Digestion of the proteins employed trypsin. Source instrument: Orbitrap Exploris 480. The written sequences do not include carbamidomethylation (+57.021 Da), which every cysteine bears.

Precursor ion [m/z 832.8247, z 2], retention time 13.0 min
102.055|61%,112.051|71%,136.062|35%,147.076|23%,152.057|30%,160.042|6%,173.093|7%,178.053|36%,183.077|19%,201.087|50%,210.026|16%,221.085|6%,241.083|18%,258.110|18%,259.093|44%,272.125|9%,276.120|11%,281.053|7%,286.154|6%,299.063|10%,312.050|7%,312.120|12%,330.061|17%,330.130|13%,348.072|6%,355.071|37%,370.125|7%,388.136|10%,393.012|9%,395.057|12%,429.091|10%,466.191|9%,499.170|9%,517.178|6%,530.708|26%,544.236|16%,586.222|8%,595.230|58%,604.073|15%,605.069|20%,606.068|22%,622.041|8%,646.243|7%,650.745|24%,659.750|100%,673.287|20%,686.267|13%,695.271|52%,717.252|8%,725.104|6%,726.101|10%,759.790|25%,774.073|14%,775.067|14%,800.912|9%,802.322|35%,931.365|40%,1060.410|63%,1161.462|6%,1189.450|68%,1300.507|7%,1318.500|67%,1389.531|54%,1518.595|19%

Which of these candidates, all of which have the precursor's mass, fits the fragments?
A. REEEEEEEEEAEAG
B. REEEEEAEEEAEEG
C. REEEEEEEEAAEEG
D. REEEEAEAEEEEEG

A.

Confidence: confident, 99%
Marked peaks: 102.055 [Imm-E]; 147.076 [y2]; 173.093 [int. EA-CO]; 183.077 [int. EA-H2O]; 201.087 [int. EA]; 241.083 [int. EE-H2O]; 258.110 [y3-H2O]; 259.093 [int. EE]; 272.125 [int. AEA]; 276.120 [y3]; 286.154 [b2]; 312.120 [int. EEA-H2O]; 330.130 [int. EEA]; 370.125 [int. EEE-H2O]; 388.136 [int. EEE]; 466.191 [b7^2]; 517.178 [int. EEEE]; 530.708 [b8^2]; 544.236 [b4]; 586.222 [b9-H2O^2]; 595.230 [b9^2]; 650.745 [b10-H2O^2]; 659.750 [b10^2]; 673.287 [b5]; 686.267 [b11-H2O^2]; 695.271 [b11^2]; 759.790 [b12^2]; 802.322 [b6]; 931.365 [b7]; 1060.410 [b8]; 1161.462 [a9]; 1189.450 [b9]; 1318.500 [b10]; 1389.531 [b11]